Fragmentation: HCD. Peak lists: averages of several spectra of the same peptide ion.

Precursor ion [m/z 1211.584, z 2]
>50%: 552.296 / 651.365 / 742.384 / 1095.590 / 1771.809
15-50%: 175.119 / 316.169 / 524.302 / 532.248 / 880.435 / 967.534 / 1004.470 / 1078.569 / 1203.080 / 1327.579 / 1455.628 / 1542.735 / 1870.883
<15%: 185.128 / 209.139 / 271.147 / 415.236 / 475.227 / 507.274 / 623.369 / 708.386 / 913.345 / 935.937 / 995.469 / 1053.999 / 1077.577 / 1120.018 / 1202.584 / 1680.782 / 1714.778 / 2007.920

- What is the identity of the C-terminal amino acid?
  R = arginine.

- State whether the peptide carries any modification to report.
  No, nothing to report.

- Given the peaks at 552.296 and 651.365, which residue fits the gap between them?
  The spacing comes out at 99.069. That corresponds to valine (V), residue mass 99.068.

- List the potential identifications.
  ALMVHVGGDNMSDQPKPLGGGGER
Confidence in the match: 99%

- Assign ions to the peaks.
  - 175.119: y1
- 185.128: b2
- 316.169: b3
- 415.236: b4
- 475.227: y5
- 524.302: a5
- 532.248: y6
- 552.296: b5
- 623.369: a6
- 651.365: b6
- 708.386: b7
- 742.384: y8
- 880.435: b9
- 935.937: y19++
- 967.534: y10
- 995.469: y20-H2O++
- 1004.470: y20++
- 1053.999: y21++
- 1077.577: y11-H2O
- 1078.569: y11-NH3
- 1095.590: y11
- 1202.584: prec-H2O++
- 1203.080: prec-NH3++
- 1327.579: b13
- 1455.628: b14
- 1542.735: y15
- 1680.782: b16
- 1714.778: y17
- 1771.809: y18
- 1870.883: y19
- 2007.920: y20

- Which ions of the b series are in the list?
  b2, b3, b4, b5, b6, b7, b9, b13, b14 and b16.

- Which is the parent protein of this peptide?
  Superoxide dismutase [Cu-Zn] (sodC, P0AGD1), residues 143 to 166.

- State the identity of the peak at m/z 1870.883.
  m/z 1870.883 is assigned as y19, that is, the last 19 residues (VGGDNMSDQPKPLGGGGER), charge 1+.

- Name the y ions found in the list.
  y1, y5, y6, y8, y10, y11, y15, y17, y18, y19, y20 and y21.